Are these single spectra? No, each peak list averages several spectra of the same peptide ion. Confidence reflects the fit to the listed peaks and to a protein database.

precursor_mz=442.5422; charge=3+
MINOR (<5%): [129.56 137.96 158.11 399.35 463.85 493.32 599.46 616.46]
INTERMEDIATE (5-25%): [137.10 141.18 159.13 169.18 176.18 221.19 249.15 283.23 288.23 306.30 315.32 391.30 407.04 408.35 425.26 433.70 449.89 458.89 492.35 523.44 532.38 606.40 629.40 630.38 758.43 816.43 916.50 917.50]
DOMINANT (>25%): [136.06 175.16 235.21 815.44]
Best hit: VYFTGEHTSER (99%)
Molecular formula: C58H84N16O20
Order taken from the database: V1-Y2, S9-E10
Labelled peaks:
* 175.16 = y1
* 391.30 = y3
* 492.35 = y4
* 629.40 = y5
* 315.32 = y5(2+)
* 758.43 = y6
* 815.44 = y7
* 408.35 = y7(2+)
* 916.50 = y8
* 458.89 = y8(2+)
* 532.38 = y9(2+)
* 158.11 = y1-NH3
* 399.35 = y7-H2O(2+)
* 449.89 = y8-H2O(2+)
* 523.44 = y9-H2O(2+)
* 235.21 = a2
* 306.30 = y5-H2O(2+) or y8(3+)
* 136.06 = imm(Y)
* 630.38 = y5 M+1

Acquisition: In terms of species, the sample is from Zea mays. Ions fragmented via HCD. Fragment masses are of low resolution, good to about 0.5 m/z.